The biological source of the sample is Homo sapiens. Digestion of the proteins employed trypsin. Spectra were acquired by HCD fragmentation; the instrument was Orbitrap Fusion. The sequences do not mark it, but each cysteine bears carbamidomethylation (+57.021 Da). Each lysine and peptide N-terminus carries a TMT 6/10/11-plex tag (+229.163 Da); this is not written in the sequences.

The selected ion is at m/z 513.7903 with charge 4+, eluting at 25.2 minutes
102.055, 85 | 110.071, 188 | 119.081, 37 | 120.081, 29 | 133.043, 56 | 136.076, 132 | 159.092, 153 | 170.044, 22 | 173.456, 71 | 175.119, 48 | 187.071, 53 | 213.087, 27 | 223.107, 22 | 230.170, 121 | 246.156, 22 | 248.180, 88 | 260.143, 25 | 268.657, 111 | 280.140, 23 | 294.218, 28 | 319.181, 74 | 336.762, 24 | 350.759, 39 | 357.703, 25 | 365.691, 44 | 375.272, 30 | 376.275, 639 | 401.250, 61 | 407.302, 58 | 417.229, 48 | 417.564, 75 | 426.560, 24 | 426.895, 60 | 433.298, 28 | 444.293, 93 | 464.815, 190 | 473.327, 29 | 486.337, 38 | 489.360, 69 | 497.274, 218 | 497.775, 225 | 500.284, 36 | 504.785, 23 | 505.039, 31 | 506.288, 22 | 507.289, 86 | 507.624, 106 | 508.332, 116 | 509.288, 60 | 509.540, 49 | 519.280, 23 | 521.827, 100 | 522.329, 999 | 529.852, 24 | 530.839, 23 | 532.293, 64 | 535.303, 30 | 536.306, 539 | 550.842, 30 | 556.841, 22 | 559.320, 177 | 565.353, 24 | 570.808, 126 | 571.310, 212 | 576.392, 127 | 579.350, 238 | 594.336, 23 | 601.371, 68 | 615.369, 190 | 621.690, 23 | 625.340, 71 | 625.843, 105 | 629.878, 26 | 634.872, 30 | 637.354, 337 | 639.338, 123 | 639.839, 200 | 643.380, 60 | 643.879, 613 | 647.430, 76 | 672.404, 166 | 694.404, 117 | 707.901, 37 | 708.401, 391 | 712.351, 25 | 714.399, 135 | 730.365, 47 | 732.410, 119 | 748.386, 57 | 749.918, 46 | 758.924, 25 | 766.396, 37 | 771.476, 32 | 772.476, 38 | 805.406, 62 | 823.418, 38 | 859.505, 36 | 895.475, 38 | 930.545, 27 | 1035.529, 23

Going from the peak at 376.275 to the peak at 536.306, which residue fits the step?
The step is 160.031; cysteine (C) with carbamidomethylation has residue mass 160.031 and matches it.

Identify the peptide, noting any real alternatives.
KILDDWGETCK (near certain)

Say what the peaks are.
imm E: 102.055
imm C(cam): 133.043
imm W: 159.092
GE internal: 187.071
intact tag: 230.170
y2-NH3++: 260.143
y2++: 268.657
b1++: 294.218
y3++: 319.181
b2++: 350.759
y1: 376.275
b3++: 407.302
b4++: 464.815
precursor-H2O++++: 509.288
precursor-H2O++++ isotope: 509.540
y2-NH3: 519.280
b5++: 522.329
y2: 536.306
b6++: 615.369
b7-H2O++: 634.872
y3: 637.354
b7++: 643.879
b8++: 708.401
y4-H2O: 748.386
b9-H2O++: 749.918
b9++: 758.924
y4: 766.396
y5-H2O: 805.406
y5: 823.418
Apparently also in the isolation window: SQSLSYASLK [z=3] - y2 489.360, b3 532.293, y3 576.392, y4 647.430, b5 732.410, b6 895.475